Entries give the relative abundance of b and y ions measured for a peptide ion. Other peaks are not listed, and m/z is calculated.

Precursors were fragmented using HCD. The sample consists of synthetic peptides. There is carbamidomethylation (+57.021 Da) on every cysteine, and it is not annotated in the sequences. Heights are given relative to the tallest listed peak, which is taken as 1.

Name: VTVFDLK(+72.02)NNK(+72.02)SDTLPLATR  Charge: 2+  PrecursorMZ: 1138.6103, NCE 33
> pico 1829.96 intens. 0.091 y15
> pico 1714.93 intens. 0.083 y14
> pico 1601.85 intens. 0.189 y13
> pico 1401.73 intens. 0.523 y12
> pico 1287.69 intens. 0.229 y11
> pico 1173.65 intens. 0.194 y10
> pico 973.53 intens. 0.357 y9
> pico 886.50 intens. 0.106 y8
> pico 771.47 intens. 0.199 y7
> pico 675.37 intens. 0.047 b6
> pico 670.42 intens. 0.095 y6
> pico 562.29 intens. 0.058 b5
> pico 557.34 intens. 1.000 y5
> pico 460.29 intens. 0.030 y4
> pico 347.20 intens. 0.107 y3
> pico 300.19 intens. 0.031 b3
> pico 276.17 intens. 0.114 y2
> pico 201.12 intens. 0.095 b2
> pico 175.12 intens. 0.162 y1

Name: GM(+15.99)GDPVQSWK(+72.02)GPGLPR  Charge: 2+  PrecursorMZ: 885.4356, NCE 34
> pico 1565.81 intens. 0.080 y14
> pico 1508.79 intens. 0.036 y13
> pico 1393.76 intens. 0.772 y12
> pico 1296.71 intens. 0.173 y11
> pico 1197.64 intens. 0.758 y10
> pico 1069.58 intens. 1.000 y9
> pico 982.55 intens. 0.363 y8
> pico 796.47 intens. 0.429 y7
> pico 788.32 intens. 0.032 b8
> pico 701.29 intens. 0.091 b7
> pico 697.38 intens. 0.085 y12^2+
> pico 599.32 intens. 0.021 y10^2+
> pico 596.35 intens. 0.876 y6
> pico 573.23 intens. 0.188 b6
> pico 539.33 intens. 0.336 y5
> pico 474.17 intens. 0.047 b5
> pico 442.28 intens. 0.061 y4
> pico 385.26 intens. 0.028 y3
> pico 377.11 intens. 0.206 b4
> pico 272.17 intens. 0.571 y2
> pico 262.09 intens. 0.153 b3
> pico 205.06 intens. 0.318 b2
> pico 175.12 intens. 0.180 y1

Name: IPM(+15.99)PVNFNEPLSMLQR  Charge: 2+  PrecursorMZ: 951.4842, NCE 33
> pico 1691.82 intens. 0.063 y14
> pico 1544.79 intens. 1.000 y13
> pico 1447.74 intens. 0.109 y12
> pico 1348.67 intens. 0.650 y11
> pico 1234.62 intens. 0.358 y10
> pico 1087.56 intens. 0.464 y9
> pico 1058.50 intens. 0.016 b9
> pico 973.51 intens. 0.236 y8
> pico 929.45 intens. 0.018 b8
> pico 894.94 intens. 0.160 y15^2+
> pico 846.42 intens. 0.026 y14^2+
> pico 844.47 intens. 0.823 y7
> pico 772.90 intens. 0.270 y13^2+
> pico 747.42 intens. 0.029 y6
> pico 668.34 intens. 0.016 b6
> pico 634.33 intens. 0.142 y5
> pico 554.30 intens. 0.055 b5
> pico 547.30 intens. 0.049 y4
> pico 455.23 intens. 0.023 b4
> pico 416.26 intens. 0.077 y3
> pico 358.18 intens. 0.056 b3
> pico 303.18 intens. 0.060 y2
> pico 211.14 intens. 0.141 b2
> pico 175.12 intens. 0.221 y1

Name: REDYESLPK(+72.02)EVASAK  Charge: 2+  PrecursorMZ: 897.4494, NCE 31
> pico 1576.75 intens. 0.028 b13
> pico 1508.75 intens. 0.016 y13
> pico 1489.72 intens. 0.035 b12
> pico 1418.68 intens. 0.125 b11
> pico 1393.72 intens. 0.092 y12
> pico 1319.61 intens. 0.189 b10
> pico 1230.66 intens. 0.007 y11
> pico 1190.57 intens. 0.141 b9
> pico 990.45 intens. 0.062 b8
> pico 901.50 intens. 0.211 y8
> pico 893.40 intens. 1.000 b7
> pico 824.40 intens. 0.020 b14^2+
> pico 804.45 intens. 0.012 y7
> pico 788.88 intens. 0.006 b13^2+
> pico 780.32 intens. 0.162 b6
> pico 745.36 intens. 0.014 b12^2+
> pico 709.84 intens. 0.089 b11^2+
> pico 693.28 intens. 0.100 b5
> pico 660.31 intens. 0.111 b10^2+
> pico 604.33 intens. 0.077 y6
> pico 595.79 intens. 0.055 b9^2+
> pico 564.24 intens. 0.072 b4
> pico 475.29 intens. 0.244 y5
> pico 447.20 intens. 0.025 b7^2+
> pico 401.18 intens. 0.347 b3
> pico 376.22 intens. 0.297 y4
> pico 305.18 intens. 0.508 y3
> pico 218.15 intens. 0.403 y2
> pico 147.11 intens. 0.408 y1

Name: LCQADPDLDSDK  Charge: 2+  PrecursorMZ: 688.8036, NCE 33
> pico 1263.52 intens. 0.025 y11
> pico 1103.49 intens. 0.139 y10
> pico 975.43 intens. 0.357 y9
> pico 904.39 intens. 0.199 y8
> pico 800.32 intens. 0.017 b7
> pico 789.36 intens. 1.000 y7
> pico 692.31 intens. 0.048 y6
> pico 632.26 intens. 0.041 y11^2+
> pico 588.24 intens. 0.018 b5
> pico 577.28 intens. 0.159 y5
> pico 473.22 intens. 0.022 b4
> pico 464.20 intens. 0.170 y4
> pico 452.70 intens. 0.015 y8^2+
> pico 402.18 intens. 0.057 b3
> pico 395.18 intens. 0.047 y7^2+
> pico 349.17 intens. 0.141 y3
> pico 274.12 intens. 0.283 b2
> pico 262.14 intens. 0.048 y2
> pico 147.11 intens. 0.185 y1

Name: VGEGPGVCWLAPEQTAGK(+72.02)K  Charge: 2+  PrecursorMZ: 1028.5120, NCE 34
> pico 1770.88 intens. 0.021 y16
> pico 1616.81 intens. 0.055 y14
> pico 1300.69 intens. 0.227 y11
> pico 1114.61 intens. 0.240 y10
> pico 1001.53 intens. 0.699 y9
> pico 930.49 intens. 1.000 y8
> pico 885.95 intens. 0.056 y16^2+
> pico 833.44 intens. 0.030 y7
> pico 704.39 intens. 0.098 y6
> pico 596.30 intens. 0.084 b7
> pico 576.34 intens. 0.159 y5
> pico 497.24 intens. 0.111 b6
> pico 475.29 intens. 0.111 y4
> pico 440.21 intens. 0.025 b5
> pico 404.25 intens. 0.162 y3
> pico 347.23 intens. 0.069 y2
> pico 343.16 intens. 0.022 b4
> pico 286.14 intens. 0.020 b3
> pico 157.10 intens. 0.039 b2
> pico 147.11 intens. 0.042 y1

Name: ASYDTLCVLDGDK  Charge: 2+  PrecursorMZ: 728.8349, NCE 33
> pico 1385.63 intens. 0.035 y12
> pico 1298.59 intens. 0.175 y11
> pico 1135.53 intens. 0.766 y10
> pico 1023.48 intens. 0.581 b9
> pico 1020.50 intens. 0.647 y9
> pico 919.46 intens. 0.602 y8
> pico 806.37 intens. 1.000 y7
> pico 646.34 intens. 0.349 y6
> pico 547.27 intens. 0.509 y5
> pico 538.21 intens. 0.073 b5
> pico 437.17 intens. 0.079 b4
> pico 434.19 intens. 0.501 y4
> pico 322.14 intens. 0.036 b3
> pico 319.16 intens. 0.481 y3
> pico 262.14 intens. 0.050 y2
> pico 159.08 intens. 0.281 b2
> pico 147.11 intens. 0.188 y1

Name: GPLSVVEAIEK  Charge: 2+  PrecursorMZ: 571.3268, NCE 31
> pico 995.54 intens. 0.110 b10
> pico 987.57 intens. 0.187 y9
> pico 874.49 intens. 0.367 y8
> pico 787.46 intens. 0.145 y7
> pico 688.39 intens. 0.406 y6
> pico 589.32 intens. 0.166 y5
> pico 460.28 intens. 0.101 y4
> pico 454.27 intens. 0.060 b5
> pico 389.24 intens. 0.093 y3
> pico 355.20 intens. 0.096 b4
> pico 344.70 intens. 0.038 y6^2+
> pico 276.16 intens. 0.073 y2
> pico 268.17 intens. 0.097 b3
> pico 155.08 intens. 0.886 b2
> pico 147.11 intens. 1.000 y1

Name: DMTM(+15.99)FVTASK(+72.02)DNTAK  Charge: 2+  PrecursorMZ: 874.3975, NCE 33
> pico 1400.67 intens. 0.049 y12
> pico 1253.64 intens. 0.340 y11
> pico 1106.57 intens. 0.434 y10
> pico 1007.50 intens. 1.000 y9
> pico 906.45 intens. 0.331 y8
> pico 835.42 intens. 0.368 y7
> pico 748.38 intens. 0.121 y6
> pico 741.29 intens. 0.028 b6
> pico 642.23 intens. 0.096 b5
> pico 548.27 intens. 0.157 y5
> pico 495.16 intens. 0.111 b4
> pico 433.24 intens. 0.192 y4
> pico 348.12 intens. 0.119 b3
> pico 319.20 intens. 0.056 y3
> pico 247.07 intens. 0.112 b2
> pico 218.15 intens. 0.058 y2
> pico 147.11 intens. 0.085 y1

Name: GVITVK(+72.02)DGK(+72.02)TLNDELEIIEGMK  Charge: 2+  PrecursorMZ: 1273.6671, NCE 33
> pico 1761.89 intens. 0.398 y15
> pico 1504.76 intens. 0.803 y13
> pico 1403.71 intens. 0.506 y12
> pico 1290.62 intens. 0.600 y11
> pico 1176.58 intens. 0.452 y10
> pico 1061.55 intens. 0.378 y9
> pico 932.51 intens. 0.418 y8
> pico 819.43 intens. 0.540 y7
> pico 690.39 intens. 0.646 y6
> pico 577.30 intens. 0.909 y5
> pico 470.30 intens. 0.302 b5
> pico 464.22 intens. 1.000 y4
> pico 371.23 intens. 0.968 b4
> pico 335.17 intens. 0.816 y3
> pico 270.18 intens. 0.464 b3
> pico 157.10 intens. 0.438 b2
> pico 147.11 intens. 0.936 y1

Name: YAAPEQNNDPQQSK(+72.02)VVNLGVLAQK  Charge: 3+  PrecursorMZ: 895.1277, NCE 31
> pico 1742.80 intens. 0.028 b15
> pico 1455.85 intens. 0.013 y13
> pico 1443.61 intens. 0.107 b13
> pico 1356.58 intens. 0.097 b12
> pico 1327.79 intens. 0.219 y12
> pico 1260.66 intens. 0.037 y23^2+
> pico 1240.76 intens. 0.188 y11
> pico 1228.52 intens. 0.035 b11
> pico 1169.59 intens. 0.014 b21^2+
> pico 1100.46 intens. 0.012 b10
> pico 1063.51 intens. 0.030 b19^2+
> pico 1040.65 intens. 0.252 y10
> pico 1035.00 intens. 0.071 b18^2+
> pico 941.58 intens. 0.874 y9
> pico 898.50 intens. 0.160 y16^2+
> pico 888.38 intens. 0.016 b8
> pico 871.90 intens. 0.050 b15^2+
> pico 842.51 intens. 0.771 y8
> pico 840.99 intens. 0.246 y15^2+
> pico 774.34 intens. 0.043 b7
> pico 728.47 intens. 0.354 y7
> pico 660.30 intens. 0.185 b6
> pico 615.38 intens. 1.000 y6
> pico 558.36 intens. 0.213 y5
> pico 532.24 intens. 0.083 b5
> pico 471.29 intens. 0.017 y9^2+
> pico 459.29 intens. 0.692 y4
> pico 364.74 intens. 0.065 y7^2+
> pico 346.21 intens. 0.923 y3
> pico 306.14 intens. 0.519 b3
> pico 275.17 intens. 0.289 y2
> pico 235.11 intens. 0.964 b2
> pico 147.11 intens. 0.773 y1

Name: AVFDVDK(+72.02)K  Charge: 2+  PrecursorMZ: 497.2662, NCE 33
> pico 922.49 intens. 0.020 y7
> pico 823.42 intens. 1.000 y6
> pico 676.35 intens. 0.615 y5
> pico 561.32 intens. 0.521 y4
> pico 532.28 intens. 0.014 b5
> pico 462.26 intens. 0.356 y3
> pico 433.21 intens. 0.020 b4
> pico 412.21 intens. 0.051 y6^2+
> pico 347.23 intens. 0.799 y2
> pico 318.18 intens. 0.013 b3
> pico 281.17 intens. 0.005 y4^2+
> pico 171.11 intens. 0.392 b2
> pico 147.11 intens. 0.081 y1

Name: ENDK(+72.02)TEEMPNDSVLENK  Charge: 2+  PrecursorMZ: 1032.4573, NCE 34
> pico 1505.68 intens. 0.210 y13
> pico 1404.63 intens. 0.300 y12
> pico 1146.55 intens. 0.493 y10
> pico 1015.51 intens. 1.000 y9
> pico 689.38 intens. 0.158 y6
> pico 503.28 intens. 0.528 y4
> pico 390.20 intens. 0.161 y3
> pico 261.16 intens. 0.351 y2